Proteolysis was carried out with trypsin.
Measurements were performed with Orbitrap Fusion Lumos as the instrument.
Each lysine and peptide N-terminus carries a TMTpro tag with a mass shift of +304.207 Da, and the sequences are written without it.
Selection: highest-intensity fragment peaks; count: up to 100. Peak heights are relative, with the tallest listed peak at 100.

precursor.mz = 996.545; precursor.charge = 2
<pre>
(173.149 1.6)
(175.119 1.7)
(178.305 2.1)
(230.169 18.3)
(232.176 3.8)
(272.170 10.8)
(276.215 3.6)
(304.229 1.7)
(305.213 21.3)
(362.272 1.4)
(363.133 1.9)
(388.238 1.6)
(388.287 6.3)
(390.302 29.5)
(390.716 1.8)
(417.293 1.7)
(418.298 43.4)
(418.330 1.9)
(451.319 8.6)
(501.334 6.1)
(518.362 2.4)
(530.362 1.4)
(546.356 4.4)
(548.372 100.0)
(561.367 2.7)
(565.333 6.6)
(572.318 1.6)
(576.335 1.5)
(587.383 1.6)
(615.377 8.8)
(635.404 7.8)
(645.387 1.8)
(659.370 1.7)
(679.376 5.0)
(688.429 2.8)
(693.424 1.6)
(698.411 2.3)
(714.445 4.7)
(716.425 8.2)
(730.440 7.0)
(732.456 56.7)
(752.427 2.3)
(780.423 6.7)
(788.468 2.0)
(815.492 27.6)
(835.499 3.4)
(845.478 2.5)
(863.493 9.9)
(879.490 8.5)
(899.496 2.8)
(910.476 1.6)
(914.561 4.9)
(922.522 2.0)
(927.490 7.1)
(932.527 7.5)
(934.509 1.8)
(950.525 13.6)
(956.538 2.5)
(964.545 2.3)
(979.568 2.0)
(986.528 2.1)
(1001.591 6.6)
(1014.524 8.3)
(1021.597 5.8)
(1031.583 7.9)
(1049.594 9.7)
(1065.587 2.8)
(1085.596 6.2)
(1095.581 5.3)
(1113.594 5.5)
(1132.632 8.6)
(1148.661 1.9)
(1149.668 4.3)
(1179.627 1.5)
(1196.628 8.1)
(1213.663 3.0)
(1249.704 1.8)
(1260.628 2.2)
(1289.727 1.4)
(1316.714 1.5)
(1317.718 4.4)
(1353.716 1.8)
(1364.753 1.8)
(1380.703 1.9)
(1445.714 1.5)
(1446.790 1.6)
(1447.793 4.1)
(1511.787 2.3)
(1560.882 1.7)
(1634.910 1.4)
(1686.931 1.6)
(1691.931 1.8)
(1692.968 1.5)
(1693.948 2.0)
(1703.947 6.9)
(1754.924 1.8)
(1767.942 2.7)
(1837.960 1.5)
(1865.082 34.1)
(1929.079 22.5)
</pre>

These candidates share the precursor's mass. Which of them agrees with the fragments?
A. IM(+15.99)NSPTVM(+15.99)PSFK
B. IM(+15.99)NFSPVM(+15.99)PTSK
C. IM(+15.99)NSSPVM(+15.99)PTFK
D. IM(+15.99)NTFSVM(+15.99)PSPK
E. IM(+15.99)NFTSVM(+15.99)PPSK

IM(+15.99)NTFSVM(+15.99)PSPK, option D. b and y ions matched in the spectrum: 4 for A, 4 for B, 4 for C, 14 for D and 12 for E.

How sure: almost certain, 99%
Marked peaks: {"y1": 451.32, "y2": 548.37, "y3": 635.40, "y4": 732.46, "y5": 879.49, "y7": 1065.59, "b1": 418.30, "b2": 565.33, "b3": 679.38, "b4": 780.42, "b5": 927.49, "b6": 1014.52, "b7": 1113.59, "b8": 1260.63, "y2-18": 530.36, "y4-18": 714.45, "y5-64": 815.49, "y6-64": 914.56, "y7-64": 1001.59, "y8-64": 1148.66, "y9-64": 1249.70, "b2-64": 501.33, "b3-64": 615.38, "b4-64": 716.43, "b5-64": 863.49, "b6-64": 950.53, "b7-64": 1049.59, "b7-18": 1095.58, "b8-64": 1196.63, "b10-64": 1380.70, "a1": 390.30, "a4": 752.43, "a5": 899.50, "a6": 986.53, "a7": 1085.60, "parent-64^2+": 964.55, "internal-M(+15.99)NT": 363.13, "cleaved tag": 305.21}